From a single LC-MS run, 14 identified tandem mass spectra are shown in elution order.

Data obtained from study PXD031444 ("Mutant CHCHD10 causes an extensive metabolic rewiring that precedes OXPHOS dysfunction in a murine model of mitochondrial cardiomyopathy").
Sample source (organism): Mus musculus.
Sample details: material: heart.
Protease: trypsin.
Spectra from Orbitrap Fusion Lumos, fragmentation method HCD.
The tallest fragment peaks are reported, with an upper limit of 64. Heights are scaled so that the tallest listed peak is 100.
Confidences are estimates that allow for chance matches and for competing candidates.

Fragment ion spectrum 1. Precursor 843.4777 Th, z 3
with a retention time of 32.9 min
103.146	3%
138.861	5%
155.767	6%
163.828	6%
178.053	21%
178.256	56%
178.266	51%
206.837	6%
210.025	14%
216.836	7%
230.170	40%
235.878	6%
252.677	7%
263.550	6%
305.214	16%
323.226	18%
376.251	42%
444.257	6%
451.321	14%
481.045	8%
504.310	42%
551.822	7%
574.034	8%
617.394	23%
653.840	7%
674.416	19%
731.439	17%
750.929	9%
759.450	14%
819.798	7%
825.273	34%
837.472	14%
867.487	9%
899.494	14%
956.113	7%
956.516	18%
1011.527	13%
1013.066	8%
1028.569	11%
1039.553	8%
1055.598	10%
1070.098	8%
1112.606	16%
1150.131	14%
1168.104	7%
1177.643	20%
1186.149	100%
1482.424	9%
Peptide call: (+304.21)-AQIGGPEAGK(+304.21)SEQ(+0.98)SGAK(+304.21) [0.90]
Formula: C90[13C]21H185N23[15N]6O36 | Precursor error: +1.9 ppm | Order taken from the database: P6-A8, G9-K10, S11-E12, Q13-A16
Annotated peaks: 451.321 (y1) | 1011.527 (y7) | 750.929 (y9++) | 899.494 (y12++) | 956.516 (y14++) | 1013.066 (y15++) | 376.251 (b1) | 504.310 (b2) | 617.394 (b3) | 674.416 (b4) | 731.439 (b5) | 1028.569 (b8) | 759.450 (b10++) | 867.487 (b12++) | 1039.553 (b16++) | 837.472 (precursor-H2O+++) | 305.214 (whole tag)

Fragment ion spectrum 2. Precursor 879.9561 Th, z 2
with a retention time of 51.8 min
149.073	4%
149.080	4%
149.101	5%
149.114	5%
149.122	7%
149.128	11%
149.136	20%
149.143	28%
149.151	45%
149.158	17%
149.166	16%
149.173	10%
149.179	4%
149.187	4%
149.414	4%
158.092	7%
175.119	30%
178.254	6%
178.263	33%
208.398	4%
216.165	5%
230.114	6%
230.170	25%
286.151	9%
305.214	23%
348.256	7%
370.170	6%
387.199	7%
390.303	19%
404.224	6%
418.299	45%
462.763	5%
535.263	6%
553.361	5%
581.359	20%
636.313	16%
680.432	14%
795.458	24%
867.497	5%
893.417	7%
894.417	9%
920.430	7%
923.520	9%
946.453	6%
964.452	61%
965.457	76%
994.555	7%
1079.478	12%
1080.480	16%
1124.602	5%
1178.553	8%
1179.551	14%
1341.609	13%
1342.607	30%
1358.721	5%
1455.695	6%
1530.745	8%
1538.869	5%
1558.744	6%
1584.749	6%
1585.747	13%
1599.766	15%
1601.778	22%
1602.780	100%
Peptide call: (+304.21)-LYVDAGAETMTQR [0.99]
Formula: C69[13C]7H124N18[15N]2O25S | Precursor error: +1.9 ppm | Order taken from the database: T11-Q12
Annotated peaks: 175.119 (y1) | 404.224 (y3) | 535.263 (y4) | 636.313 (y5) | 893.417 (y8) | 964.452 (y9) | 1079.478 (y10) | 1178.553 (y11) | 1341.609 (y12) | 418.299 (b1) | 581.359 (b2) | 680.432 (b3) | 795.458 (b4) | 923.520 (b6) | 994.555 (b7) | 158.092 (y1-NH3) | 286.151 (y2-NH3) | 387.199 (y3-NH3) | 390.303 (a1) | 553.361 (a2) | 305.214 (whole tag) | 1080.480 (y10 iso1)

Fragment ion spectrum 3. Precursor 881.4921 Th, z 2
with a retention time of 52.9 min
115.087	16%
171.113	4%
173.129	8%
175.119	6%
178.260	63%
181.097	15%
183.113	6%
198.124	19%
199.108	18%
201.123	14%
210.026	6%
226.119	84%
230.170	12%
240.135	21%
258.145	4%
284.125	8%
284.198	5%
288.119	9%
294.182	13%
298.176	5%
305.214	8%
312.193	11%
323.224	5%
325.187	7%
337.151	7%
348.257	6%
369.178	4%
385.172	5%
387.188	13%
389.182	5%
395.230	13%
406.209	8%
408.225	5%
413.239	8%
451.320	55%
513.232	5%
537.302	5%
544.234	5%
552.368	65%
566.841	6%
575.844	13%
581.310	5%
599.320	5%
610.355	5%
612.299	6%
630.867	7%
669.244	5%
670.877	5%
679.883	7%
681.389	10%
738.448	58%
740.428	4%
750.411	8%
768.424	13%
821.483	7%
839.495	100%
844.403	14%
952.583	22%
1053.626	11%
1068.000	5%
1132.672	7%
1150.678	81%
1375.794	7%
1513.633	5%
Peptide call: VTGEPQPTITWTK(+304.21) [0.99]
Formula: C74[13C]7H129N17[15N]2O24 | Precursor error: +3.6 ppm | Order taken from the database: V1-T2, P5-Q6
Annotated peaks: 451.320 (y1) | 552.368 (y2) | 738.448 (y3) | 839.495 (y4) | 952.583 (y5) | 1053.626 (y6) | 1150.678 (y7) | 575.844 (y7++) | 1375.794 (y9) | 201.123 (b2) | 258.145 (b3) | 387.188 (b4) | 612.299 (b6) | 821.483 (y4-H2O) | 1132.672 (y7-H2O) | 566.841 (y7-H2O++) | 630.867 (y8-H2O++) | 679.883 (y9-NH3++) | 183.113 (b2-H2O) | 240.135 (b3-H2O) | 369.178 (b4-H2O) | 173.129 (a2) | 171.113 (int(PT-CO)) | 181.097 (int(PT-H2O)) | 198.124 (int(PQ-CO)) | 199.108 (int(PT)) | 226.119 (int(PQ)) | 284.125 (int(GEP)) | 288.119 (int(TGE)) | 294.182 (int(PTI-H2O)) | 312.193 (int(PTI)) | 385.172 (int(TGEP)) | 389.182 (int(TWT)) | 413.239 (int(PTIT)) | 537.302 (int(PQPTI)) | 599.320 (int(PTITW)) | 305.214 (whole tag)

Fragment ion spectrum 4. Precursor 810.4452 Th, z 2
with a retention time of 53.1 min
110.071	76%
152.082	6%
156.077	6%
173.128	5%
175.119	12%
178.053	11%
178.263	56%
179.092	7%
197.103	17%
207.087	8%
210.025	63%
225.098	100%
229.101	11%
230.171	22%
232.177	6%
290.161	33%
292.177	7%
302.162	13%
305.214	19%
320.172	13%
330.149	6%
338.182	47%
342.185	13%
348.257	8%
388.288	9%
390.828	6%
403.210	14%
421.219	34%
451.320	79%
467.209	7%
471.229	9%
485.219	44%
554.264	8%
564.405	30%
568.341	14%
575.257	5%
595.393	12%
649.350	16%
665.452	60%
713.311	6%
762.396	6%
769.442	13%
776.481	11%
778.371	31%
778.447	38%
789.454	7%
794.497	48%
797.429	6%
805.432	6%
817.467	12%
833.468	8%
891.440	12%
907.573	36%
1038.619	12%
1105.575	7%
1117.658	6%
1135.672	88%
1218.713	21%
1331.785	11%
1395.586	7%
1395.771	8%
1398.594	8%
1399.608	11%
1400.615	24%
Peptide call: HSLM(+15.99)PMLETLK(+304.21) [0.99]
Formula: C65[13C]7H123N15[15N]2O20S2 | Precursor error: +0.7 ppm | Order taken from the database: H1-S2
Annotated peaks: 451.320 (y1) | 564.405 (y2) | 665.452 (y3) | 794.497 (y4) | 907.573 (y5) | 1038.619 (y6) | 1135.672 (y7) | 568.341 (y7++) | 225.098 (b2) | 338.182 (b3) | 485.219 (b4) | 713.311 (b6) | 776.481 (y4-H2O) | 1117.658 (y7-H2O) | 1218.713 (y8-CH4SO) | 1331.785 (y9-CH4SO) | 207.087 (b2-H2O) | 320.172 (b3-H2O) | 421.219 (b4-CH4SO) | 467.209 (b4-H2O) | 762.396 (b7-CH4SO) | 891.440 (b8-CH4SO) | 1105.575 (b10-CH4SO) | 197.103 (a2) | 778.447 (precursor-CH4SO++) | 229.101 (int(PM)) | 342.185 (int(PML)) | 471.229 (int(PMLE)) | 110.071 (immonium H) | 305.214 (whole tag)

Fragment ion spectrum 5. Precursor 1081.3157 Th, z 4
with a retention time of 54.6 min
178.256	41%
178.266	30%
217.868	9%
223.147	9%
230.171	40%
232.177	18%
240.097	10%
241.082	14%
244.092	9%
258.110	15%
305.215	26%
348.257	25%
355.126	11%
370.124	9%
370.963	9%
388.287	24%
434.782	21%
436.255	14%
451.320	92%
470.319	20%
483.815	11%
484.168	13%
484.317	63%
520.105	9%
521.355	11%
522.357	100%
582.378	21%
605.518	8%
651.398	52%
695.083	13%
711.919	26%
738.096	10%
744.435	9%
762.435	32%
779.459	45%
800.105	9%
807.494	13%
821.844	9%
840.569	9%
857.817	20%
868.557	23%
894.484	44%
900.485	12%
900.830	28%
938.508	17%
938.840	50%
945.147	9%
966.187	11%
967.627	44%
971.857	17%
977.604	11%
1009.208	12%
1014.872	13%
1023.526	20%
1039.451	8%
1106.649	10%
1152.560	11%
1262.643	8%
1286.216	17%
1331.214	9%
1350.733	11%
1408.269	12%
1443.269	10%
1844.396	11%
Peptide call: (+304.21)-MK(+304.21)VPVSGDVK(+304.21)EETEEENVEQEEN(+0.98)QEAK(+304.21) [0.98]
Formula: C159[13C]28H305N37[15N]8O67S | Precursor error: +1.7 ppm | Order taken from the database: P4-V5, S6-D8, V9-K10, T13-E15
Annotated peaks: 451.320 (y1) | 522.357 (y2) | 651.398 (y3) | 779.459 (y4) | 894.484 (y5) | 1023.526 (y6) | 1152.560 (y7) | 436.255 (b1) | 868.557 (b2) | 434.782 (b2++) | 967.627 (b3) | 484.317 (b3++) | 582.378 (b5++) | 711.919 (b8++) | 977.604 (b10++) | 695.083 (b11+++) | 1106.649 (b12++) | 738.096 (b12+++) | 1286.216 (b15++) | 857.817 (b15+++) | 1350.733 (b16++) | 900.830 (b16+++) | 938.840 (b17+++) | 971.857 (b18+++) | 1014.872 (b19+++) | 762.435 (y4-NH3) | 840.569 (a2) | 240.097 (int(EQ-H2O)) | 244.092 (int(EN)) | 258.110 (int(EQ)) | 305.215 (whole tag)

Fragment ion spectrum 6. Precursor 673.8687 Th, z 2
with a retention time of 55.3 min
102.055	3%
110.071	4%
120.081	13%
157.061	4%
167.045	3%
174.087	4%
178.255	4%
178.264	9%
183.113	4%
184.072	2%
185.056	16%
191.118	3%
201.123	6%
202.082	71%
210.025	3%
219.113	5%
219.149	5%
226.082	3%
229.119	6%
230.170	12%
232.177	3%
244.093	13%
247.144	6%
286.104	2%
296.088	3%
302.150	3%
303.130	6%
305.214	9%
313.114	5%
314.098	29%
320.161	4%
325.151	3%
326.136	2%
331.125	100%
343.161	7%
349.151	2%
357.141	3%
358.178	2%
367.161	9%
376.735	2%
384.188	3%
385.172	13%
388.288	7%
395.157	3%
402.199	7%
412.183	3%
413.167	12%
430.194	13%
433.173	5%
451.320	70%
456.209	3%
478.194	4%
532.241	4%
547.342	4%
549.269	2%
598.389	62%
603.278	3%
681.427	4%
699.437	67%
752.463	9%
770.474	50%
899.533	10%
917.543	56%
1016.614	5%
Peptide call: SNEVFATFK(+304.21) [0.99]
Formula: C56[13C]7H96N12[15N]2O18 | Precursor error: +1.9 ppm | Order taken from the database: S1-N2
Annotated peaks: 451.320 (y1) | 598.389 (y2) | 699.437 (y3) | 770.474 (y4) | 917.543 (y5) | 1016.614 (y6) | 202.082 (b2) | 331.125 (b3) | 430.194 (b4) | 681.427 (y3-H2O) | 752.463 (y4-H2O) | 376.735 (y4-H2O++) | 899.533 (y5-H2O) | 184.072 (b2-H2O) | 185.056 (b2-NH3) | 313.114 (b3-H2O) | 314.098 (b3-NH3) | 412.183 (b4-H2O) | 413.167 (b4-NH3) | 174.087 (a2) | 303.130 (a3) | 402.199 (a4) | 191.118 (int(FA-CO)) | 201.123 (int(EV-CO)) | 219.113 (int(FA)) | 219.149 (int(VF-CO)) | 226.082 (int(NE-H2O)) | 229.119 (int(EV)) | 244.093 (int(NE)) | 247.144 (int(VF)) | 302.150 (int(FAT-H2O)) | 320.161 (int(FAT)) | 325.151 (int(NEV-H2O)) | 343.161 (int(NEV)) | 102.055 (immonium E) | 120.081 (immonium F) | 305.214 (whole tag)

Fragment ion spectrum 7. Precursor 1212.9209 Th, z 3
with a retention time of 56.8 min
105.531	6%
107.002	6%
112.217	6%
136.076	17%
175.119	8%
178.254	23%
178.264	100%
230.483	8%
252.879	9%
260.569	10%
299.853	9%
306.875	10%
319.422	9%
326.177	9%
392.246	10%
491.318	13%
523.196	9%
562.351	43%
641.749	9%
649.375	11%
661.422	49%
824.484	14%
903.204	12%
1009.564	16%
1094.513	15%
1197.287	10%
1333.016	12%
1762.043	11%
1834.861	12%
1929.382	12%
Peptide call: (+304.21)-SVAVYGQYGGYPC(+57.02)EGSAFETQSC(+57.02)K(+304.21)PER picked at isotope +1 [0.85]; else (+304.21)-SVAVYGQYGGYPC(+57.02)EGSAFETQ(+0.98)SC(+57.02)K(+304.21)PER [0.05]
Deamidation and a 13C precursor both add about 1 Da.
Formula: C146[13C]14H241N37[15N]4O51S2 | Order taken from the database: G6-Q7, Y8-E26
Annotated peaks for the leading candidate: 175.119 (y1) | 392.246 (b1) | 491.318 (b2) | 562.351 (b3) | 661.422 (b4) | 824.484 (b5) | 1009.564 (b7) | 136.076 (immonium Y)

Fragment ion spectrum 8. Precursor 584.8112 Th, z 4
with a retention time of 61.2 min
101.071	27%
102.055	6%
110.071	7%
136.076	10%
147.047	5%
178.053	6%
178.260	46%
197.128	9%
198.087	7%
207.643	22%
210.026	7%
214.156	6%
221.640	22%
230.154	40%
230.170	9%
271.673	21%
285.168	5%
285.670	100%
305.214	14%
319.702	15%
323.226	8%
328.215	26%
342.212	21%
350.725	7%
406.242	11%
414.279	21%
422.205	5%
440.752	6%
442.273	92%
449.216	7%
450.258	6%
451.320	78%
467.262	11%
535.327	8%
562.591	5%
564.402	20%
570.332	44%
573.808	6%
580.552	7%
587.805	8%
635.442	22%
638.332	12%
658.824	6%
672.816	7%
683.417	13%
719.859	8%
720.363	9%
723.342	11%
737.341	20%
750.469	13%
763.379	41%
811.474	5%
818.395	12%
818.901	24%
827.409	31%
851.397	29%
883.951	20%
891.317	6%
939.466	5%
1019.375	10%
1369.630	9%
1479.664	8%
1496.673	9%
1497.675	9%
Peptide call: (+304.21)-HQIQSYTC(+57.02)EIDALK(+304.21) with a sodium ion in place of a proton (+21.982 Da); the site is not settled [0.90]
Annotated peaks: 451.320 (y1) | 564.402 (y2) | 635.442 (y3) | 750.469 (y4) | 587.805 (y7++) | 638.332 (y8++) | 719.859 (y9++) | 763.379 (y10++) | 827.409 (y11++) | 883.951 (y12++) | 442.273 (b1) | 221.640 (b1++) | 570.332 (b2) | 285.670 (b2++) | 683.417 (b3) | 342.212 (b3++) | 811.474 (b4) | 406.242 (b4++) | 737.341 (b9++) | 851.397 (b11++) | 818.901 (y11-NH3++) | 939.466 (y13-NH3++) | 440.752 (b5-H2O++) | 414.279 (a1) | 580.552 (precursor-NH3++++) | 101.071 (immonium Q) | 110.071 (immonium H) | 136.076 (immonium Y) | 305.214 (whole tag) | 720.363 (y9++ iso1)

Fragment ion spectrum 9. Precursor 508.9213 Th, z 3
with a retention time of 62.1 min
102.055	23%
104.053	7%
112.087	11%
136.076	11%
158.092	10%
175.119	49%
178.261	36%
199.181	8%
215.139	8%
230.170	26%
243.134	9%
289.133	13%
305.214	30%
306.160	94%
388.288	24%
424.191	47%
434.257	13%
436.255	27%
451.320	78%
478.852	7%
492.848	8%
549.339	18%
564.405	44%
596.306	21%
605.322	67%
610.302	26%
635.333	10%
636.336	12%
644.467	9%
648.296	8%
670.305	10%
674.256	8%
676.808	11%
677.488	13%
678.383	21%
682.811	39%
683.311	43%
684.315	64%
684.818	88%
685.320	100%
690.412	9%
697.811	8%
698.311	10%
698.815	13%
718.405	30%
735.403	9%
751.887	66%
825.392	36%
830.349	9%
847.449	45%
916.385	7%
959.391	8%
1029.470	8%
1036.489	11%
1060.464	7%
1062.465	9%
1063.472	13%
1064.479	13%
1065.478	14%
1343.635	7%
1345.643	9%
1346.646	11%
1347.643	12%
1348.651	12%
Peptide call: (+304.21)-MIEGVAYEMR and a sodium ion in place of a proton (+21.982 Da), position not fixed by the fragments [0.90]
Annotated peaks: 175.119 (y1) | 306.160 (y2) | 424.191 (y7++) | 436.255 (b1) | 549.339 (b2) | 678.383 (b3) | 735.403 (b4) | 158.092 (y1-NH3) | 289.133 (y2-NH3) | 674.256 (y5-NH3) | 830.349 (y7-NH3) | 959.391 (y8-NH3) | 102.055 (immonium E) | 104.053 (immonium M) | 112.087 (immonium R-NH3) | 136.076 (immonium Y) | 305.214 (whole tag)

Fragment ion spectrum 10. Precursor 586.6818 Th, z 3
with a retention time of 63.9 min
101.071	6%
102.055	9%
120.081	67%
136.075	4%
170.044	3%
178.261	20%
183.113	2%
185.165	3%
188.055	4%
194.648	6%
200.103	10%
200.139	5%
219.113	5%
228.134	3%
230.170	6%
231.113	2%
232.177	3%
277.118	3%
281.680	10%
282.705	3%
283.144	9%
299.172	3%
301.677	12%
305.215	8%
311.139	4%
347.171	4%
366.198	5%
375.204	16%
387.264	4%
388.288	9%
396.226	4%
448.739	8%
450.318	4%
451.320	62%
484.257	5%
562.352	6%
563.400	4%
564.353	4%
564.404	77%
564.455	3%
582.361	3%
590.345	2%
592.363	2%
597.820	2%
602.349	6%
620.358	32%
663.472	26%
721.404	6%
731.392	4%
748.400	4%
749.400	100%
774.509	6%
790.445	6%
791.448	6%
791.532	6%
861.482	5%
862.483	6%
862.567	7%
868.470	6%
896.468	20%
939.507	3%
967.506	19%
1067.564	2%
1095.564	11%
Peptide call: (+304.21)-SK(+100.02)EFAQVIK(+304.21) [0.90]
Formula: C68[13C]14H134N14[15N]4O23 | Precursor error: +0.9 ppm | Order taken from the database: S1-K2
Annotated peaks: 451.320 (y1) | 564.404 (y2) | 282.705 (y2++) | 663.472 (y3) | 791.532 (y4) | 862.567 (y5) | 620.358 (b2) | 749.400 (b3) | 375.204 (b3++) | 896.468 (b4) | 448.739 (b4++) | 967.506 (b5) | 484.257 (b5++) | 1095.564 (b6) | 597.820 (b7++) | 774.509 (y4-NH3) | 602.349 (b2-H2O) | 301.677 (b2-H2O++) | 731.392 (b3-H2O) | 366.198 (b3-H2O++) | 592.363 (a2) | 721.404 (a3) | 868.470 (a4) | 939.507 (a5) | 1067.564 (a6) | 200.103 (int(AQ)) | 200.139 (int(QV-CO)) | 219.113 (int(FA)) | 228.134 (int(QV)) | 277.118 (int(EF)) | 299.172 (int(AQV)) | 347.171 (int(FAQ)) | 101.071 (immonium Q) | 102.055 (immonium E) | 120.081 (immonium F) | 305.215 (whole tag)

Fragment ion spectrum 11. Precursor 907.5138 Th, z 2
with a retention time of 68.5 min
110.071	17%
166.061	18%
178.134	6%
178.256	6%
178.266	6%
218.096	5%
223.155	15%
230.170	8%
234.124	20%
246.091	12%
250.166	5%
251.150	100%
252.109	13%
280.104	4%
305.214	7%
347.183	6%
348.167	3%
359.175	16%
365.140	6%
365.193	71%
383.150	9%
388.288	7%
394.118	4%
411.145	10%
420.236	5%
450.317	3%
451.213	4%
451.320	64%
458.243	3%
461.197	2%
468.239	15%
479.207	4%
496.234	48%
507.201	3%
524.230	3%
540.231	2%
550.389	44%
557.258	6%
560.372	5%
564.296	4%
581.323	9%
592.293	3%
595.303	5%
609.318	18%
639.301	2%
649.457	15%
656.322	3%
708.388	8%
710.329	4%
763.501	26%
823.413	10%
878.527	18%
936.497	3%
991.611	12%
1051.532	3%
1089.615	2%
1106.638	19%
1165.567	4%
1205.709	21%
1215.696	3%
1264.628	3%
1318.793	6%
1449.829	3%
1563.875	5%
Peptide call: LHNMIVDLDNVVK(+304.21) [0.99]
Formula: C74[13C]7H137N19[15N]2O23S | Precursor error: +2.1 ppm | Order taken from the database: L1-H2
Annotated peaks: 451.320 (y1) | 550.389 (y2) | 649.457 (y3) | 763.501 (y4) | 878.527 (y5) | 991.611 (y6) | 1106.638 (y7) | 1205.709 (y8) | 1318.793 (y9) | 1449.829 (y10) | 1563.875 (y11) | 251.150 (b2) | 365.193 (b3) | 496.234 (b4) | 609.318 (b5) | 708.388 (b6) | 823.413 (b7) | 936.497 (b8) | 1051.532 (b9) | 1165.567 (b10) | 1264.628 (b11) | 1089.615 (y7-NH3) | 347.183 (b3-H2O) | 348.167 (b3-NH3) | 479.207 (b4-NH3) | 592.293 (b5-NH3) | 223.155 (a2) | 468.239 (a4) | 581.323 (a5) | 218.096 (int(NM-CO)) | 246.091 (int(NM)) | 252.109 (int(HN)) | 359.175 (int(NMI)) | 383.150 (int(HNM)) | 458.243 (int(NMIV)) | 110.071 (immonium H) | 305.214 (whole tag)

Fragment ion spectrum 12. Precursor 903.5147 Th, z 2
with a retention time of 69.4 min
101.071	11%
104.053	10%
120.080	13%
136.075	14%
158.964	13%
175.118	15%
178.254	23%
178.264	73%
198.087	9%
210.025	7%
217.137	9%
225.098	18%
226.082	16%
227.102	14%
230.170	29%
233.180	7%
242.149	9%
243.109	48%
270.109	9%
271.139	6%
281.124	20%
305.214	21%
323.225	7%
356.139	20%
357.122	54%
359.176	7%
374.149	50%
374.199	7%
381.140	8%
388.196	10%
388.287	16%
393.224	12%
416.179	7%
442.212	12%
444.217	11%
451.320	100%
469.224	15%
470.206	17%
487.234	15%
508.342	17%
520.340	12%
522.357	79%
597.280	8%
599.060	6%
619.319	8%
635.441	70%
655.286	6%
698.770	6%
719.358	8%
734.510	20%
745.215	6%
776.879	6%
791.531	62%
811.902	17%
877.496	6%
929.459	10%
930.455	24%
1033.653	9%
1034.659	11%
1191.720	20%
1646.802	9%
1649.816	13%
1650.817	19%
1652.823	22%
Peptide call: QNMLQGTEIGVLAK(+304.21) [0.99]
Formula: C72[13C]7H137N19[15N]2O24S | Precursor error: +5.9 ppm | Order taken from the database: Q1-N2, G6-T7, E8-I9
Annotated peaks: 451.320 (y1) | 522.357 (y2) | 635.441 (y3) | 734.510 (y4) | 791.531 (y5) | 1033.653 (y7) | 1191.720 (y9) | 243.109 (b2) | 374.149 (b3) | 487.234 (b4) | 225.098 (b2-H2O) | 226.082 (b2-NH3) | 356.139 (b3-H2O) | 357.122 (b3-NH3) | 469.224 (b4-H2O) | 470.206 (b4-NH3) | 597.280 (b5-H2O) | 655.286 (b6-NH3) | 101.071 (a1) | 242.149 (int(LQ)) | 359.176 (int(NML)) | 416.179 (int(QGTE)) | 104.053 (immonium M) | 305.214 (whole tag) | 1034.659 (y7 iso1)

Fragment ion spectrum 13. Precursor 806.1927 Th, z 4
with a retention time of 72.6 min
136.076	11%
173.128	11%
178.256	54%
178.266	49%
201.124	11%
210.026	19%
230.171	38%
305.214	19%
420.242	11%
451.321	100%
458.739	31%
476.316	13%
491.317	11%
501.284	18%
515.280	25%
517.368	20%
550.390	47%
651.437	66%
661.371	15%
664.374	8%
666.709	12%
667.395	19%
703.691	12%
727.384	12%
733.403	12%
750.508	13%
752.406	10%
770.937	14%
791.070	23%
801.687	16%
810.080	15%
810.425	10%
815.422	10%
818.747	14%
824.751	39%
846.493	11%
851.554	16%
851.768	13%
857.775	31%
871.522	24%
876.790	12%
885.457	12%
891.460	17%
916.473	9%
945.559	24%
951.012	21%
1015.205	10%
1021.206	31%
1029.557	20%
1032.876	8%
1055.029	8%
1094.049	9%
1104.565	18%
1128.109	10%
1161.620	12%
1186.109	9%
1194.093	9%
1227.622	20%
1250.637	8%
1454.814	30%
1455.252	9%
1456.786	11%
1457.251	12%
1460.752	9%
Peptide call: (+304.21)-SVFTVEGAEK(+304.21)EDEGVYTVTVK(+304.21) plus a sodium ion in place of a proton (+21.982 Da), site not determined [0.90]
Annotated peaks: 451.321 (y1) | 550.390 (y2) | 651.437 (y3) | 750.508 (y4) | 851.554 (y5) | 661.371 (y9++) | 666.709 (y12+++) | 733.403 (y14+++) | 1128.109 (y15++) | 752.406 (y15+++) | 491.317 (b2) | 951.012 (b12++) | 1055.029 (b14++) | 1104.565 (b15++) | 1186.109 (b16++) | 1227.622 (b17-H2O++) | 801.687 (precursor-H2O++++) | 136.076 (immonium Y) | 305.214 (whole tag)

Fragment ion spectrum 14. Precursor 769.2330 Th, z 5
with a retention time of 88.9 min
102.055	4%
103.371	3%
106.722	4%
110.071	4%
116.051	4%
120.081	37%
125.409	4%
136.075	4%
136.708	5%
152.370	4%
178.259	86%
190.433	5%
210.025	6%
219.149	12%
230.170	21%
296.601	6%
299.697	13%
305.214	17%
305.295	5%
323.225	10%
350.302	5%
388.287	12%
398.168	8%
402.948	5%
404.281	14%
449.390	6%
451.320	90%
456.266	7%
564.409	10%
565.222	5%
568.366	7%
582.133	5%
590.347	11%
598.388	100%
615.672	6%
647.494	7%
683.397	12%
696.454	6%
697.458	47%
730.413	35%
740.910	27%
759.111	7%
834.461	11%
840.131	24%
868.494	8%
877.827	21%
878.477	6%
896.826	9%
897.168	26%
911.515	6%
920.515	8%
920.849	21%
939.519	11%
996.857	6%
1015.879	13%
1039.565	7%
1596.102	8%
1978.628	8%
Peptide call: (+304.21)-VGELK(+304.21)DDDFEK(+304.21)ISELGAGN(+0.98)GGVVFK(+304.21) picked at isotope +1 [0.85]
Formula: C148[13C]28H282N32[15N]8O53 | Order taken from the database: G2-E3, L4-K5, F9-K11, I12-E14, N19-G21
Annotated peaks: 451.320 (y1) | 598.388 (y2) | 299.697 (y2++) | 697.458 (y3) | 404.281 (b1) | 590.347 (b3) | 568.366 (b5++) | 683.397 (b7++) | 740.910 (b8++) | 730.413 (b11+++) | 840.131 (b14+++) | 877.827 (b15+++) | 896.826 (b16+++) | 920.515 (b17+++) | 939.519 (b18+++) | 1015.879 (b21+++) | 102.055 (immonium E) | 120.081 (immonium F) | 305.214 (whole tag) | 897.168 (b16+++ iso1) | 920.849 (b17+++ iso1)